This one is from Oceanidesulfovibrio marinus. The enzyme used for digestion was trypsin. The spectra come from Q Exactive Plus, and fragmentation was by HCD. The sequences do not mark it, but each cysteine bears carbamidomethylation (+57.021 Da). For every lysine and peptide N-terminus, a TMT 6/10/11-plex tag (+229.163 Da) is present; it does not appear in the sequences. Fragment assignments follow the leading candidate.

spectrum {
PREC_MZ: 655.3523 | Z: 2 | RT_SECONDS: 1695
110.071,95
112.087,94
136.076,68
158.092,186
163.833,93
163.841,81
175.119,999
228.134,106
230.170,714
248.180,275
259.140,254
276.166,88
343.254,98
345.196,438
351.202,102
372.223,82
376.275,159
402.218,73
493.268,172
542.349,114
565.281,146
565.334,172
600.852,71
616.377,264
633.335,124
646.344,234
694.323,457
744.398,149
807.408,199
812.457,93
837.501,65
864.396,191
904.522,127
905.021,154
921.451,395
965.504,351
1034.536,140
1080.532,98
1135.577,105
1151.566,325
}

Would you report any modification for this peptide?
No, there is none to report.

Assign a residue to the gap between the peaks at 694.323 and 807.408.
The observed gap, 113.085, agrees with the residue mass of leucine or isoleucine (L/I), 113.084.

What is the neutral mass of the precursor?
Subtract 1.00728 from the m/z and multiply the result by 2: 1308.690 Da.

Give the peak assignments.
y1 +R: 175.119
y2 +T: 276.166
y5 +LNL: 616.377
y8 +GYE: 965.504
b1 +D: 345.196
b2 +G: 402.218
b3 +Y: 565.281
b4 +E: 694.323
b5 +L: 807.408
b6 +N: 921.451
b7 +L: 1034.536
b8 +T: 1135.577
y1-NH3: 158.092
y2-NH3: 259.140
y3-NH3: 372.223
precursor-H2O^2: 646.344
internal-LN: 228.134
imm R-NH3: 112.087
imm Y: 136.076
whole tag: 230.170

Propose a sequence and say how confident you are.
DGYELNLTR
Chance of being right: 0.99